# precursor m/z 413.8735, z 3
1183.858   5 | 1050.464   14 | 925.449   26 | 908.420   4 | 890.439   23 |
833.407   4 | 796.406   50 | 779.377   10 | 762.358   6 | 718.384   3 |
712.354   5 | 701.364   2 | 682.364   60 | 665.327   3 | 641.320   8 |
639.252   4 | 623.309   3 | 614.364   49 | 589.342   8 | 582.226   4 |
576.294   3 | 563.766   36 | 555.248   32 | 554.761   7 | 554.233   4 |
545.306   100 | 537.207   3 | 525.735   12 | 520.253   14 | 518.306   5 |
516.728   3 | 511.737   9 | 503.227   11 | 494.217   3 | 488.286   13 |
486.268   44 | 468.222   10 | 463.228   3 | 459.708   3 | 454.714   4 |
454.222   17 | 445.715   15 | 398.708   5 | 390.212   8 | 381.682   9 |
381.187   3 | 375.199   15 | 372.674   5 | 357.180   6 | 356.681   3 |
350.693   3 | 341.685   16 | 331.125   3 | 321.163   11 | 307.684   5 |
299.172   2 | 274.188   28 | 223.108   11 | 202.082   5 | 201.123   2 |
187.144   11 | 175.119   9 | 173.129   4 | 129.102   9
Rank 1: LSNENHGIAQ[+0.9840]R (confident, 98%)
PTMs: deamidation on Q10 | Formula: C50H82N18O19 | Monoisotopic mass: 1238.6004 Da | Error: -1.4 ppm | Matched intensity: 54% | Bond coverage: 9 of 10 | Protein: Inter-alpha-trypsin inhibitor heavy chain H2 (ITIH2, P19823) | Location: 465-475 | Protein's organism: Homo sapiens | Precursor neutral mass: 1238.599 Da | Order not fixed by the main ion series: A9-Q10
Fragment matches:
m/z 175.119: y1
m/z 375.199: y3
m/z 488.286: y4
m/z 545.306: y5
m/z 682.364: y6
m/z 341.685: y6++
m/z 796.406: y7
m/z 398.708: y7++
m/z 925.449: y8
m/z 463.228: y8++
m/z 520.253: y9++
m/z 563.766: y10++
m/z 201.123: b2
m/z 779.377: y7-NH3
m/z 908.420: y8-NH3
m/z 454.222: y8-H2O++
m/z 454.714: y8-NH3++
m/z 511.737: y9-NH3++
m/z 554.761: y10-H2O++
m/z 555.248: y10-NH3++
m/z 173.129: a2
m/z 202.082: SN internal
m/z 331.125: SNE internal

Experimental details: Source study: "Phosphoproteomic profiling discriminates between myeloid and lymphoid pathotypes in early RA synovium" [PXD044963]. Taxon: Homo sapiens. Recorded for this sample: material: synovial tissue biopsy; clinical group: rheumatoid arthritis, myeloid pathotype; treatment: none (treatment-naive); extract: total proteome. Digestion protease: trypsin. Data acquired on Q Exactive.